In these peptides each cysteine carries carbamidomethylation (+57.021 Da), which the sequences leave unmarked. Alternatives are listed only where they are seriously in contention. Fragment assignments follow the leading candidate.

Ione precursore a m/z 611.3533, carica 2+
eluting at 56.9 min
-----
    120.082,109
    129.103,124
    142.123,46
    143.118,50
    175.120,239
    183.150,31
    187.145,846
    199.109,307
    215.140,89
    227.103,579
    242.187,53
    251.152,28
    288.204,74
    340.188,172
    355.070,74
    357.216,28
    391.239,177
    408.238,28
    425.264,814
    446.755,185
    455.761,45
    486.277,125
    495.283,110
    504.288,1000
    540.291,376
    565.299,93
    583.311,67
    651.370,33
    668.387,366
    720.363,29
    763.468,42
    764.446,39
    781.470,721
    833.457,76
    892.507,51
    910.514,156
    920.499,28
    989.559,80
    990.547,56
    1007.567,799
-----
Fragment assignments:
175.120,y1+ +R
288.204,y2+ +L
425.264,y3+ +H
540.291,y4+ +D
668.387,y5+ +K
781.470,y6+ +L
391.239,y6++
910.514,y7+ +E
455.761,y7++
1007.567,y8+ +P
504.288,y8++
215.140,b2+ +TI
408.238,y3-NH3+
764.446,y6-NH3+
892.507,y7-H2O+
446.755,y7-H2O++
989.559,y8-H2O+
990.547,y8-NH3+
495.283,y8-H2O++
187.145,a2+
199.109,internal PE-CO
227.103,internal PE
242.187,internal LK
251.152,internal HL
340.188,internal IPE
357.216,internal LKD
583.311,internal PELKD
First choice: TIPELKDHLR
Confidence: confident, 99%
Intensity explained: 90%; Cleavages seen: 8 of 9; Source protein: Fermitin family homolog 3 (FERMT3, Q86UX7); Precursor neutral mass: 1220.692 Da

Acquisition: The sample was taken from Homo sapiens. Which fragmentation method? HCD.